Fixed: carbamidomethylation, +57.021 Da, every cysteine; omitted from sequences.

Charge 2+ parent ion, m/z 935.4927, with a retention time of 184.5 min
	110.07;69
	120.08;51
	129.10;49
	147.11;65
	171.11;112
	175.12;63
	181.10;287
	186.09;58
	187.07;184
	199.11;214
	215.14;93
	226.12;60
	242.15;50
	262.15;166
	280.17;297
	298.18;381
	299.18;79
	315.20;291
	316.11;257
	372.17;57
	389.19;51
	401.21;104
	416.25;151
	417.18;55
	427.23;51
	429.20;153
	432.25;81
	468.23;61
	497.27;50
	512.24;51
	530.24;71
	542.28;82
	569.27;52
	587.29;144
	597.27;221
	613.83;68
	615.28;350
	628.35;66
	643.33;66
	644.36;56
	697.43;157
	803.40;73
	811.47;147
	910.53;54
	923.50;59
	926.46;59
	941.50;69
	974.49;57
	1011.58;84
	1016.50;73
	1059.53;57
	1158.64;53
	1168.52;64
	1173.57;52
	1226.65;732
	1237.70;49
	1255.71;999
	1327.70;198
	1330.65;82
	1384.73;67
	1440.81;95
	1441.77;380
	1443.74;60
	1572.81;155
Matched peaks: {"y1+": 147.11, "y3+": 315.20, "y4+": 416.25, "y7+": 697.43, "y8+": 811.47, "y9+": 910.53, "y10+": 1011.58, "y11+": 1158.64, "y12+": 1255.71, "y12++": 628.35, "y13+": 1384.73, "y14+": 1441.77, "y15+": 1572.81, "b2+": 199.11, "b3+": 298.18, "b6+": 615.28, "b10+": 1059.53, "b11+": 1173.57, "y1-H2O+": 129.10, "y12-H2O+": 1237.70, "b2-H2O+": 181.10, "b3-H2O+": 280.17, "b5-H2O+": 468.23, "b6-H2O+": 597.27, "a2+": 171.11, "a6+": 587.29, "int LT": 215.14, "int TVMG": 389.19, "imm(F)": 120.08}
Candidate sequences:
#1 PTVMGEPFTVNPALTPAK - high, 99%
Mods: none
Chemical formula: C85H136N20O25S
Explained intensity: 59%
From protein: Zinc finger protein 609 (ZNF609, O15014)
Position in protein: 708-725
Observed mass: 1868.971 Da
Order not shown by the fragments: P1-T2, P12-L14, P16-A17
Probable co-eluting peptide: GEEILTPLNVQQAVDSR, 2+, precursor 934.99. Ions: y1+ 175.12, b2+ 187.07, y2+ 262.15, b3+ 316.11, b4+ 429.20, b5+ 542.28, b6+ 643.33, y7+ 803.40, y11+ 1226.65, y12+ 1327.70

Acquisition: Organism of origin: Homo sapiens. The sample: material: cell line. Cleavage enzyme: trypsin. Which fragmentation method? HCD.